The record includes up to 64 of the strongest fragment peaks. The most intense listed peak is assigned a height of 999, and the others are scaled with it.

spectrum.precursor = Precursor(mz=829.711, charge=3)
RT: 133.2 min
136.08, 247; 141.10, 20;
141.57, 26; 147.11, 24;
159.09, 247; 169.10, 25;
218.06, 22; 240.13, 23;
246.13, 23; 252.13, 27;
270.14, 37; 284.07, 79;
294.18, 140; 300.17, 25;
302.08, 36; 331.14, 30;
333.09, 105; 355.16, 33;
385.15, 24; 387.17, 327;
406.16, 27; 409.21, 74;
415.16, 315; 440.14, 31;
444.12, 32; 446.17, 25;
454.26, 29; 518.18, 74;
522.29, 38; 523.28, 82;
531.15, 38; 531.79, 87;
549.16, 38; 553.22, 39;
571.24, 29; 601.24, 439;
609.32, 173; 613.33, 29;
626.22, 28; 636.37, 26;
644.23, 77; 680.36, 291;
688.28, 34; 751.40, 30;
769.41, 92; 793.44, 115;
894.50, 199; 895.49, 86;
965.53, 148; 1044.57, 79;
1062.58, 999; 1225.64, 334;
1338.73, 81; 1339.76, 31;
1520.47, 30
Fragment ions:
- y1, 147.11
- y2, 294.18
- y3, 409.21
- y4, 522.29
- y5, 609.32
- y6, 680.36
- y7, 793.44
- y8, 894.50
- y9, 965.53
- y10, 1062.58
- y10++, 531.79
- y11, 1225.64
- y11++, 613.33
- y12, 1338.73
- b3, 302.08
- b4, 415.16
- b5, 601.24
- b6, 688.28
- y10-H2O, 1044.57
- y10-NH3++, 523.28
- b3-H2O, 284.07
- a4, 387.17
- internal PA-CO, 141.10
- internal PA, 169.10
- internal GC[+57.0215], 218.06
- internal PAT-H2O, 252.13
- internal PAT, 270.14
- internal IW, 300.17
- internal GC[+57.0215]I, 331.14
- internal DGC[+57.0215], 333.09
- internal DGC[+57.0215]I, 446.17
- internal PATIA, 454.26
- Y immonium, 136.08
- W immonium, 159.09
Plausible peptides:
- C[+39.9949]SAIWSEDGC[+57.0215]IYPATIASIDFK: likely
Neutral mass: 2486.111 Da

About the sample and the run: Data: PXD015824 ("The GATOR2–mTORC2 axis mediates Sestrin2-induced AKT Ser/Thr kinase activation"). The sample under study is from Homo sapiens. The study asks how Sestrin2 activates AKT in liver cells and whether it acts through GATOR2 and mTORC2. HepG2 cells were transduced with adenovirus expressing GFP (control) or Flag-Sestrin2, and Flag immunoprecipitates were analysed by LC-MS/MS to identify Sestrin2 interaction partners. Sample conditions: strain: HepG2; material: cell lysate; extract: anti-Flag pull-down; time: 24 h after adenovirus. Digestion enzyme: trypsin. Data were collected with HCD fragmentation on Orbitrap Fusion.